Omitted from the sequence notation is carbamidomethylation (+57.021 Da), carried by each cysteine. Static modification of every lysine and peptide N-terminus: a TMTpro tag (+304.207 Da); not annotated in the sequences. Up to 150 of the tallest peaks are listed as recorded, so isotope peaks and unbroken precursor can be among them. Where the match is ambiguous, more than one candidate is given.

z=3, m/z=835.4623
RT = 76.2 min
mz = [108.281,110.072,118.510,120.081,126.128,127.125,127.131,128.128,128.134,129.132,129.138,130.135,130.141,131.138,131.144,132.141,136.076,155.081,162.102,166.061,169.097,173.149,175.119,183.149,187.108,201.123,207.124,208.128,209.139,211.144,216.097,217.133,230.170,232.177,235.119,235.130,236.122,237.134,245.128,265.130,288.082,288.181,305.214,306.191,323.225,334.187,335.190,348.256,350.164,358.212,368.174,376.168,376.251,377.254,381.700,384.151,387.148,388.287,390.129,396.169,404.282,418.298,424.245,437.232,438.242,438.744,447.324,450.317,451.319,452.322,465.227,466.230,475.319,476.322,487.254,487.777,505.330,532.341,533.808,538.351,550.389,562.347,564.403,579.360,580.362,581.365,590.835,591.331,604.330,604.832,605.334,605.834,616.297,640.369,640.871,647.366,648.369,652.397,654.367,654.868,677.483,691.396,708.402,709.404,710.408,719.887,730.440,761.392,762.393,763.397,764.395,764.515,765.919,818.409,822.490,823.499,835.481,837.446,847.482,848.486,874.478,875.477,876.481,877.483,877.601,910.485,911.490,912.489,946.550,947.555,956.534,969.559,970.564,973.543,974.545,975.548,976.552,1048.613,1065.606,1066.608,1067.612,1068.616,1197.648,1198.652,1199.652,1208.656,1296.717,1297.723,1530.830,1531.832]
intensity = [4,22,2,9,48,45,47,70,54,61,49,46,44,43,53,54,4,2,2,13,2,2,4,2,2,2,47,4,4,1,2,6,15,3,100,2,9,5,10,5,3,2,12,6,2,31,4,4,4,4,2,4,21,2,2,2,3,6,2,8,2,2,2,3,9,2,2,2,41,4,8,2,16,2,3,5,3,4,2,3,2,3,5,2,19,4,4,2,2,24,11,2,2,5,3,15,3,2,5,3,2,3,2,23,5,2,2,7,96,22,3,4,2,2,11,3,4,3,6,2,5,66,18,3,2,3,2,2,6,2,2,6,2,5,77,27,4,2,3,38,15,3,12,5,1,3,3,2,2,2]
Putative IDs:
1) AVGDDIVPHVMPFIEEK: 99%
PTMs: only the fixed ones
Molecular formula: C102[13C]14H184N22[15N]4O32S
Share of listed intensity explained: 88%
Backbone bonds with an ion: 15 of 16
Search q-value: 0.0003
Protein: Importin subunit beta-1 (KPNB1, Q9FJD4)
Taxon: Arabidopsis thaliana
Measured neutral mass: 2503.365 Da
Order not fixed by the main ion series: P8-H9
Labelled peaks: 451.319 y1; 580.362 y2; 709.404 y3; 822.490 y4; 969.559 y5; 1066.608 y6; 533.808 y6 2+; 1197.648 y7; 1296.717 y8; 1530.830 y10; 765.919 y10 2+; 376.251 b1; 475.319 b2; 532.341 b3; 647.366 b4; 762.393 b5; 875.477 b6; 974.545 b7; 1208.656 b9; 604.832 b9 2+; 654.367 b10 2+; 719.887 b11 2+; 562.347 y2-H2O; 691.396 y3-H2O; 956.534 b7-H2O; 348.256 a1; 447.324 a2; 847.482 a6; 946.550 a7; 207.124 int. PH-CO; 209.139 int. HV-CO; 217.133 int. PF-CO; 235.119 int. PH; 237.134 int. HV; 245.128 int. PF; 288.082 int. GDD; 334.187 int. VPH; 358.212 int. PFI; 368.174 int. HVM; 376.168 int. MPF; 387.148 int. VGDD; 465.227 int. PHVM; 487.254 int. PFIE; 616.297 int. PFIEE; 110.072 Imm-H; 120.081 Imm-F; 305.214 whole tag; 126.128 tag reporter; 127.125 tag reporter; 127.131 tag reporter; 128.128 tag reporter; 128.134 tag reporter; 129.132 tag reporter; 129.138 tag reporter; 130.135 tag reporter; 130.141 tag reporter; 131.138 tag reporter; 131.144 tag reporter; 132.141 tag reporter; 208.128 int. PH-CO 13C; 236.122 int. PH 13C; 335.190 int. VPH 13C; 377.254 b1 13C; 452.322 y1 13C; 466.230 int. PHVM 13C; 476.322 b2 13C; 581.365 y2 13C; 605.334 b9 2+ 13C; 605.834 b9 2+ 13C2; 648.369 b4 13C; 654.868 b10 2+ 13C; 710.408 y3 13C; 763.397 b5 13C; 764.395 b5 13C2; 823.499 y4 13C; 848.486 a6 13C; 876.481 b6 13C; 877.483 b6 13C2; 947.555 a7 13C; 970.564 y5 13C; 975.548 b7 13C; 976.552 b7 13C2; 1067.612 y6 13C; 1068.616 y6 13C2; 1198.652 y7 13C; 1199.652 y7 13C2; 1297.723 y8 13C; 1531.832 y10 13C

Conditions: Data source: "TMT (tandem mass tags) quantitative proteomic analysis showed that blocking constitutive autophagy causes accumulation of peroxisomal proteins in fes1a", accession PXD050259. Sample origin: Arabidopsis thaliana. Sample details: material: seedlings; medium: MS solid medium. The peptides result from digestion with trypsin. Note that the data were acquired on Q Exactive HF with HCD fragmentation.